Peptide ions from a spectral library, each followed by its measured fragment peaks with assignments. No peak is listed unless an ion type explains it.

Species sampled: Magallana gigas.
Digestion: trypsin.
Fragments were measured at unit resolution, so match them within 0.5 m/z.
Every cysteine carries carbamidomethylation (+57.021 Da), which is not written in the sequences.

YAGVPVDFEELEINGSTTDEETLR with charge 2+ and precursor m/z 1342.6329
647.34 204 y5+
648.31 64 y5+ 13C
762.41 112 y6+
863.41 162 y7+
864.33 66 y7+ 13C
964.41 213 y8+
965.40 87 y8+ 13C
1051.51 149 y9+
1052.56 94 y9+ 13C
1108.47 664 y10+
1109.42 227 y10+ 13C
1147.70 999 y20++
1205.55 120 y11-NH3+
1206.65 77 y11-NH3+ 13C
1216.65 68 y22-H2O++
1220.62 96 b11+
1221.46 73 b11+ 13C
1222.53 945 y11+
1223.51 551 y11+ 13C
1225.85 158 y22++
1317.71 107 y12-H2O+
1318.58 117 y12-NH3+
1319.65 120 y12-NH3+ 13C
1335.62 110 y12+
1447.66 86 y13-NH3+
1462.79 166 b13+
1463.67 77 b13+ 13C
1464.68 461 y13+
1465.65 374 y13+ 13C
1576.86 120 b14+
1577.74 260 y14+
1578.74 167 y14+ 13C
1706.87 172 y15+
1707.77 89 y15+ 13C
1835.91 126 y16+
1836.84 68 y16+ 13C
Reliability: 99%

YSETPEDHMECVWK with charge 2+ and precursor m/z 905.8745
333.26 93 y2+
481.25 97 b4+
592.38 164 y4+
666.01 512 y10++
716.52 758 y11++
721.48 115 y5+
771.95 204 y12-H2O++
781.13 119 y12++
815.55 100 y13-H2O++
824.55 116 y13++
852.41 128 y6+
896.74 477 prec-H2O++
989.41 269 y7+
990.40 118 y7+ 13C
1072.49 999 b9-H2O+
1104.48 153 y8+
1219.41 105 b10+
1220.41 77 b10+ 13C
1330.53 779 y10+
1331.58 424 y10+ 13C
1478.49 162 b12+
1479.51 115 b12+ 13C
Reliability: 99%

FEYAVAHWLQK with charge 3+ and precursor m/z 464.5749
249.21 118 a2+
277.23 124 b2+
441.54 32 y7++
458.73 36 prec-H2O+++
477.04 55 y8++
558.54 999 y9++
614.06 34 y10-H2O++
623.13 135 y10++
782.46 11 y6+
Reliability: 99%

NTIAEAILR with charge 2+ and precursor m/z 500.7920
175.11 36 y1+
188.08 21 a2+
216.12 91 b2+
288.28 42 y2+
329.30 109 b3+
401.32 31 y3+
455.33 21 y4-NH3+
472.27 88 y4+
491.75 999 prec-H2O++
529.26 21 b5+
601.34 84 y5+
672.37 497 y6+
785.45 281 y7+
Reliability: 99%